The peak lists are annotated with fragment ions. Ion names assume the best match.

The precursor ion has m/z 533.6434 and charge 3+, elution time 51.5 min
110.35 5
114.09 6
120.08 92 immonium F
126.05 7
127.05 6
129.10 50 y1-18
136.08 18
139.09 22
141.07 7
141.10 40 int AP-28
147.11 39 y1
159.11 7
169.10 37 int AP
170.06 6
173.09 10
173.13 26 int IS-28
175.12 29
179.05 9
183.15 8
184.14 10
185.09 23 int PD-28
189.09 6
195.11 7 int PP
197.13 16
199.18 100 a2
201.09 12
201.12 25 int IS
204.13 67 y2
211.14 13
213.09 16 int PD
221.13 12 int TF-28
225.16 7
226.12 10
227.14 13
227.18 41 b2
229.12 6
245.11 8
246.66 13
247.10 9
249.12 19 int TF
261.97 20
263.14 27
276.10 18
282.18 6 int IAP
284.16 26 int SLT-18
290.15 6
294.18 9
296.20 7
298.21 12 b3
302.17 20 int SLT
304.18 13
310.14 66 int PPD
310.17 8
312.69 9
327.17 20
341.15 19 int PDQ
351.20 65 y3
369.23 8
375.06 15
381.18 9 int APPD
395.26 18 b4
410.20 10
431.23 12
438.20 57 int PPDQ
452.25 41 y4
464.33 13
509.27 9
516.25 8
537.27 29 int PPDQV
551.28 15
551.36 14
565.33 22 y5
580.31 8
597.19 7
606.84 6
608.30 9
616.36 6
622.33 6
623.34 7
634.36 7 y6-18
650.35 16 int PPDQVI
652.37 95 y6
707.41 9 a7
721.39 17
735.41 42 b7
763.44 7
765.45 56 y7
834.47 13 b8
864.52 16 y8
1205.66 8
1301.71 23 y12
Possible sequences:
* IIAPPDQVISLTFGK [0.99]
Mods: none; Molecular formula: C75H123N17O21; Monoisotopic mass: 1597.9079 Da; Mass error: +0.3 ppm; Intensity explained: 68%; Cleavages seen: 11 of 14; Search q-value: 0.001; Taxon: Canis lupus; Neutral mass: 1597.908 Da; Termini: one end was not made by the enzyme

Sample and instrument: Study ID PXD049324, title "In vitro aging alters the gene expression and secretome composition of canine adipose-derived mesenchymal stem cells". Sampled organism(s): Canis lupus familiaris. Sample conditions: strain: adipose-derived mesenchymal stem cells; material: secretome (conditioned culture medium); health: healthy donor; medium: serum-free DMEM low glucose, 48 h; extract: TCA/deoxycholate protein precipitation, trypsin digest. The digesting enzyme was trypsin. MS/MS acquired on Q Exactive Plus.